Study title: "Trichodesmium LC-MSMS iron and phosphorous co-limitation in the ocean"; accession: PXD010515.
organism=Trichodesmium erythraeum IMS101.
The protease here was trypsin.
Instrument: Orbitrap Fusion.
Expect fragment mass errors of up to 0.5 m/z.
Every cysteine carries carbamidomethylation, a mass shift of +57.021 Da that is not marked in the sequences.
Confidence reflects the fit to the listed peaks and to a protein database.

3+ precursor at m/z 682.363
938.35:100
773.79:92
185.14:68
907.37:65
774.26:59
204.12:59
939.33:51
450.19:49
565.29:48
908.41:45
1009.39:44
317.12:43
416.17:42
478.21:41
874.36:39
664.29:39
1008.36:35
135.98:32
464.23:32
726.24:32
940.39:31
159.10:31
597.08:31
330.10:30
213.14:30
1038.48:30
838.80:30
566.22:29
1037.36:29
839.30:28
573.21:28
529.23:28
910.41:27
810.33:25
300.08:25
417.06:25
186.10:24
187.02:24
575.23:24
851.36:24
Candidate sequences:
#1 VLAGHPAYEVTGGEVTFLGK (prob. 99%)
PTMs: none
Calculated monoisotopic mass: 2044.0629 Da
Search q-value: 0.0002
Source protein: FeS assembly ATPase SufC (Tery_4356, Q10WM6)
Organism: Trichodesmium erythraeum
Neutral mass: 2044.067 Da
Order not shown by the fragments: V1-L2, A3-H5, A7-E9, G12-E14, G19-K20
Peak labels: 204.12 = y(2), 317.12 = y(3), 159.10 = y(3)++, 464.23 = y(4), 565.29 = y(5), 664.29 = y(6), 907.37 = y(9), 1008.36 = y(10), 213.14 = b(2), 478.21 = b(5), 575.23 = b(6), 938.35 = b(9), 1037.36 = b(10), 300.08 = y(3)-NH3, 185.14 = a(2), 910.41 = a(9), 135.98 = Y immonium, 908.41 = y(9) iso1, 939.33 = b(9) iso1